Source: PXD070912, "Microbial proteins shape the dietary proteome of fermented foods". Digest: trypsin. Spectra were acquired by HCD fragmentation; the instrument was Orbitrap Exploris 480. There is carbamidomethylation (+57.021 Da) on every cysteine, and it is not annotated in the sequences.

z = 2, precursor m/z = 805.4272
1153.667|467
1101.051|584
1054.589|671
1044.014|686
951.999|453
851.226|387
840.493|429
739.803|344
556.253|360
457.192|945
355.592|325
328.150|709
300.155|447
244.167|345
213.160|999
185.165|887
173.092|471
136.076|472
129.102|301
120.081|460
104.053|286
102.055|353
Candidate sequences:
  (ac)-ADVEVDVAAAAAAGLPK (confidence 90%)
Elemental formula: C70H116N18O25 | Monoisotopic mass: 1608.8359 Da | Bonds covered: 5 of 16 | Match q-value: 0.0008 | Measured neutral mass: 1608.840 Da | Residues whose order the peaks leave open: A1-V3, D6-V7, A8-L15, P16-K17
Assignments: 457.192 = b_4 | 328.150 = b_3 | 1054.589 = y_12 | 1153.667 = y_13 | 300.155 = a_3 | 840.493 = y_10 | 102.055 = imm(E) | 244.167 = y_2 | 129.102 = y_1-H2O